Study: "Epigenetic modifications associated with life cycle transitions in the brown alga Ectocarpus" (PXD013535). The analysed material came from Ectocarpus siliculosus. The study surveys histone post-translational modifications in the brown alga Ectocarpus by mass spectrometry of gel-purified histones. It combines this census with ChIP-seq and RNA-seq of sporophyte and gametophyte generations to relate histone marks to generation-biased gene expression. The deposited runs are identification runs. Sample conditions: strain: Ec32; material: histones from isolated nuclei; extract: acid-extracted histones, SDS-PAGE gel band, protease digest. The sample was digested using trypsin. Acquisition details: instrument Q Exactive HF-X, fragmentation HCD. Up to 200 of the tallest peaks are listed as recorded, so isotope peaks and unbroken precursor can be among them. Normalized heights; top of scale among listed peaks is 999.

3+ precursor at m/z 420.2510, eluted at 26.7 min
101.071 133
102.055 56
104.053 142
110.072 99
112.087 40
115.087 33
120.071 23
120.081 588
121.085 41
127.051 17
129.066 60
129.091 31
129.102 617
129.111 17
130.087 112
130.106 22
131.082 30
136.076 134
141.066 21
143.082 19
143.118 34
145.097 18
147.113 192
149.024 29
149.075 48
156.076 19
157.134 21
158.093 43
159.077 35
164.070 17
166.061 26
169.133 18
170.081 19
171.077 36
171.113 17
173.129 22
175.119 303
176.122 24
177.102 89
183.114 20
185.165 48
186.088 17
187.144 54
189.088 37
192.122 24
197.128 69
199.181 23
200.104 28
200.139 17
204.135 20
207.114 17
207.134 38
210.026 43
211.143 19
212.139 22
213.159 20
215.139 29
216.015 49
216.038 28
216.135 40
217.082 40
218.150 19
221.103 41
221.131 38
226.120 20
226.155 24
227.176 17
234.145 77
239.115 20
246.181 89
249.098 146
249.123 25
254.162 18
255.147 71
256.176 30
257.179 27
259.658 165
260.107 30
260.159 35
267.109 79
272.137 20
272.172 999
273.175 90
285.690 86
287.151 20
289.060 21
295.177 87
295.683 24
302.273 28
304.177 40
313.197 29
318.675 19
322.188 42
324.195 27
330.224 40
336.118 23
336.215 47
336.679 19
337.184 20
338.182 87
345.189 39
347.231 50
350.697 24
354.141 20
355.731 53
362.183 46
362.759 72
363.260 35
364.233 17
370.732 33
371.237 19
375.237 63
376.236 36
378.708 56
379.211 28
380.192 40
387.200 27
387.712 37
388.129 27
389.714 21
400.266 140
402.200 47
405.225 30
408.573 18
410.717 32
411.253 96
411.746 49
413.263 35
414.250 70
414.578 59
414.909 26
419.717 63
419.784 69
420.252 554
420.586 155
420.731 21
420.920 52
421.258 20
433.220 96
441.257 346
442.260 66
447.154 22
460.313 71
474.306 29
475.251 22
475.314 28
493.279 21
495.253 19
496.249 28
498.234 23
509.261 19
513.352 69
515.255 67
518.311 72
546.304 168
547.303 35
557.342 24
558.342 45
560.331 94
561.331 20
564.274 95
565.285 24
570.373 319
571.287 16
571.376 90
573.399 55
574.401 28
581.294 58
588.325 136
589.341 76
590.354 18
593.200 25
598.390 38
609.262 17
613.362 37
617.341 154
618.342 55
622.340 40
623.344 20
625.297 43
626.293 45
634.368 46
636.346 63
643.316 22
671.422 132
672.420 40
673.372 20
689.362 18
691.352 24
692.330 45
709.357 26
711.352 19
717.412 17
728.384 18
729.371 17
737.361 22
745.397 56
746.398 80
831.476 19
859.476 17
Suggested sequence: RVGQFTGIKPR
Confidence in the match: 99%
Modifications: none | Theoretical neutral mass: 1257.7306 Da | Mass error: +0.5 ppm | Matched intensity: 42% | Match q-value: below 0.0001 | Protein match: Large ribosomal subunit protein uL23c (rpl23, D1J750) | Position in protein: 70-80 | Organism: Ectocarpus siliculosus | Order not fixed by the main ion series: R1-V2
Assigned peaks:
101.071 imm. Q
112.087 imm. R-NH3
120.081 b2-NH3++
129.111 a1
158.093 y1-NH3
175.119 y1
176.122 y1 isotope
192.122 y3-NH3++
221.131 b4++
254.162 y2-H2O
255.147 y2-NH3
256.176 b2
272.172 y2
273.175 y2 isotope
285.690 y5++
313.197 b3
336.215 y6++
336.679 b6-NH3++
345.189 b6++
400.266 y3
413.263 a4
414.250 precursor-H2O+++
414.578 precursor-NH3+++
420.252 precursor+++
420.586 precursor+++ isotope
420.920 precursor+++ 2nd isotope
421.258 precursor+++ 3rd isotope
441.257 b4
442.260 b4 isotope
493.279 y9-H2O++
513.352 y4
560.331 a5
561.331 a5 isotope
570.373 y5
571.376 y5 isotope
588.325 b5
671.422 y6
672.420 y6 isotope
728.384 b7-H2O
729.371 b7-NH3
746.398 b7
859.476 b8
Probable second peptide in the scan: FREIAQQDPR, charge 3, m/z 420.55; its peaks: b2 304.177, y3 387.200, b3 433.220, y4 515.255, b4 546.304, b5 617.341, y5 643.316, b6 745.397